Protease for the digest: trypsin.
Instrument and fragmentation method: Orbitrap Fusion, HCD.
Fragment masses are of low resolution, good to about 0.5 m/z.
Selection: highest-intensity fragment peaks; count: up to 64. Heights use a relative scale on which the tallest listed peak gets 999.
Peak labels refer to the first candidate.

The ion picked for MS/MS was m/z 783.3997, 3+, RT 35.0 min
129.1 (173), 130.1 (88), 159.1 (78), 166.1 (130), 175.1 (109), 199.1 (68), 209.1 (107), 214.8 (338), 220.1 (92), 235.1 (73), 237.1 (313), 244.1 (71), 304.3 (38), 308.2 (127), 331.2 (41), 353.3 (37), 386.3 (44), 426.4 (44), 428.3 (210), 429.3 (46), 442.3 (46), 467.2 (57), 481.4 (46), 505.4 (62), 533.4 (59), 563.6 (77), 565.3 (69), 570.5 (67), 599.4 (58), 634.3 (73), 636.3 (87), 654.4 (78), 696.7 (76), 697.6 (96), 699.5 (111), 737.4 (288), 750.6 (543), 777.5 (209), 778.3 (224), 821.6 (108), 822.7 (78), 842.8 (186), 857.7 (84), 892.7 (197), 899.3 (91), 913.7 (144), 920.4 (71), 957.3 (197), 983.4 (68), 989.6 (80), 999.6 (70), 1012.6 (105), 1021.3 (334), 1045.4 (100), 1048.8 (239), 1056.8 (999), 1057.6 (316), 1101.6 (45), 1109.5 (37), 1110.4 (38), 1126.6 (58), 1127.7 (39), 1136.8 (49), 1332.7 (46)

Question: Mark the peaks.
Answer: 175.1 = y1+ +R, 331.2 = y2+ +R, 166.1 = y2++, 428.3 = y3+ +P, 214.8 = y3++, 1126.6 = y10+, 821.6 = y15++, 892.7 = y17++ +AA, 957.3 = y18++ +E, 1021.3 = y19++ +Q, 1056.8 = y20++ +A, 750.6 = y21+++ +H, 237.1 = b2+ +VH, 308.2 = b3+ +A, 565.3 = b5+ +QE, 636.3 = b6+ +A, 1109.5 = y10-NH3+, 209.1 = a2+, 777.5 = precursor-H2O+++, 429.3 = y3+ isotope, 1127.7 = y10+ isotope

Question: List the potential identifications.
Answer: VHAQEAAIIASMPGAQETDPRR, probability 99%

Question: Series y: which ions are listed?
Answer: y1, y2, y3, y10, y15, y17, y18, y19, y20 and y21.